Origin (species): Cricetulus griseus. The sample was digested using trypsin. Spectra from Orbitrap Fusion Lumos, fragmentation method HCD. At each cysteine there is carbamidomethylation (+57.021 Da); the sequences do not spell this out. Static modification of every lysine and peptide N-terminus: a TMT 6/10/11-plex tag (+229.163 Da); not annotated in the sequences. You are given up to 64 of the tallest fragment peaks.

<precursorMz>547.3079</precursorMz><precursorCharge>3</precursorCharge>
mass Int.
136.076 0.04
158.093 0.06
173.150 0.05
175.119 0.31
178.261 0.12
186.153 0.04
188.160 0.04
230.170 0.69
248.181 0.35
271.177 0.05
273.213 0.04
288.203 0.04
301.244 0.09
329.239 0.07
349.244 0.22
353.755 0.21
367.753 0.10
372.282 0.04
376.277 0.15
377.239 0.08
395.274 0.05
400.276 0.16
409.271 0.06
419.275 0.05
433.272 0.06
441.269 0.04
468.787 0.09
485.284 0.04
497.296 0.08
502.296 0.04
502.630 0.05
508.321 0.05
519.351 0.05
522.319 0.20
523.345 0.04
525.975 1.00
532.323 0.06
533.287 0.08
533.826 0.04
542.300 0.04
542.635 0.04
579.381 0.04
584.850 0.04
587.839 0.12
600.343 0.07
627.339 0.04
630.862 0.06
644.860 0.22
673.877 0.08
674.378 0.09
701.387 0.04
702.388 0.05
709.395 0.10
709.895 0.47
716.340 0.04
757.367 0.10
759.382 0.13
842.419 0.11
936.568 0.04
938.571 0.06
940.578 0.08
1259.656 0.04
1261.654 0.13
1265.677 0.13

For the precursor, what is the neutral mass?
Mass (neutral) 1638.902 Da, computed as (m/z − 1.00728) × 3.

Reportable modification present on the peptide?
Yes (oxidation on M3).

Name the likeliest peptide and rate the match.
FKM[Oxidation]PEMNIR, 99%

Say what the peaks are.
158.09 → y1-NH3
175.12 → y1
230.17 → whole tag
271.18 → y2-NH3
288.20 → y2
349.24 → a1
367.75 → b2²⁺
377.24 → b1
441.27 → b3²⁺
525.98 → precursor-CH4SO³⁺
533.29 → y4
759.38 → y6
842.42 → y7-CH4SO

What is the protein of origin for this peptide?
Neuroblast differentiation-associated protein AHNAK isoform X20 (Ahnak, A0A9J7GVT0), residues 806 to 814; number of other genes with the same peptide: 1.

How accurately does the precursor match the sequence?
Theoretical m/z 547.3070; mass error +1.7 ppm.

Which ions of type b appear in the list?
b1, b2 and b3.